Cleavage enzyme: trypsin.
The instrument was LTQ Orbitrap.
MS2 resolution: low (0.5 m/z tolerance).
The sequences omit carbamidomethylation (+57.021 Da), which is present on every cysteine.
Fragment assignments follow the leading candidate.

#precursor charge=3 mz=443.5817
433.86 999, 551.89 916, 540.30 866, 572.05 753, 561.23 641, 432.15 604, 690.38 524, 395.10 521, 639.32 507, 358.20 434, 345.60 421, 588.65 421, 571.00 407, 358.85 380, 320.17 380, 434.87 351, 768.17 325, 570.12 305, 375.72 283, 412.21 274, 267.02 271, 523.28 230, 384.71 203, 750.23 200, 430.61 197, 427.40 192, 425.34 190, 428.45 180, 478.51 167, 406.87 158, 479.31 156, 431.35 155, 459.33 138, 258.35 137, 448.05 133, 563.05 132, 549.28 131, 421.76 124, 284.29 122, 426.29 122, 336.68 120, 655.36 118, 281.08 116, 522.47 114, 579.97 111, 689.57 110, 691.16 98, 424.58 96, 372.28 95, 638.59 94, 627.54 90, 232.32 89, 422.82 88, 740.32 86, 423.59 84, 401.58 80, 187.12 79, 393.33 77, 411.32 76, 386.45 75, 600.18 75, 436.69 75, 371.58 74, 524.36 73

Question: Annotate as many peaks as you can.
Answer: 281.08 [b5^2+]; 284.29 [y2]; 320.17 [y5^2+]; 336.68 [b6-H2O^2+]; 345.60 [b6^2+]; 384.71 [y6^2+]; 395.10 [b7^2+]; 412.21 [y3]; 459.33 [b8^2+]; 523.28 [b9^2+ or y4-NH3]; 540.30 [y4]; 549.28 [y9^2+]; 561.23 [b5]; 579.97 [b10-H2O^2+]; 588.65 [b10^2+]; 639.32 [y5]; 690.38 [b6]

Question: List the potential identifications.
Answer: K[Label:13C(6)]PDTIEVQQMK[Label:13C(6)]
Estimated confidence: near certain, 99%

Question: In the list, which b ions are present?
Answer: b5, b6, b7, b8 and b10.

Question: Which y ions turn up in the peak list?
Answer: y2, y3, y4, y5, y6 and y9.

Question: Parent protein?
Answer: Moesin (Msn, P26041), residues 296 to 306 (not unique: other genes encoding it, 2).